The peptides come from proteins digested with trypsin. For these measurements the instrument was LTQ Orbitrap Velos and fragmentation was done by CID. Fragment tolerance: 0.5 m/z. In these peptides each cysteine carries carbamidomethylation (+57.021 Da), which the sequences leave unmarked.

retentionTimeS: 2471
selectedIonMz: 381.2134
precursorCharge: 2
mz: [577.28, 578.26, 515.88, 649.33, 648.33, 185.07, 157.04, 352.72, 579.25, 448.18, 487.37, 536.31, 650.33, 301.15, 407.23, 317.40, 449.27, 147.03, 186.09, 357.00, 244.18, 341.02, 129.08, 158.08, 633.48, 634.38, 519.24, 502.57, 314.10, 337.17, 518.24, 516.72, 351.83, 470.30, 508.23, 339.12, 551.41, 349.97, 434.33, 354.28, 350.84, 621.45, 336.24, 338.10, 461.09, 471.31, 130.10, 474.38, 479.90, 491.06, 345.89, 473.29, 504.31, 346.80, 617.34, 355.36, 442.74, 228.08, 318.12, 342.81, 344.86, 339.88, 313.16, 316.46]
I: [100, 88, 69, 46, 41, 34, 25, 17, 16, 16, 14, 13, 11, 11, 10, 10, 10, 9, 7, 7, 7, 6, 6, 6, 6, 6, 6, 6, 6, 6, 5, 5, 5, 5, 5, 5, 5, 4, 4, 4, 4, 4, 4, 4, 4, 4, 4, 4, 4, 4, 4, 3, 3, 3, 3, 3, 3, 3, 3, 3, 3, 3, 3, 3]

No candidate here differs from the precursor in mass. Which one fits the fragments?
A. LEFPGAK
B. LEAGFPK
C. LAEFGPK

(C)
Ion matches (b and y): 4 for A, 7 for B and 10 for C.

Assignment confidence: 0.99
Peaks accounted for: 147.03 y1, 244.18 y2, 301.15 y3, 448.18 y4, 577.28 y5, 648.33 y6, 185.07 b2, 314.10 b3, 518.24 b5, 129.08 y1-H2O, 157.04 a2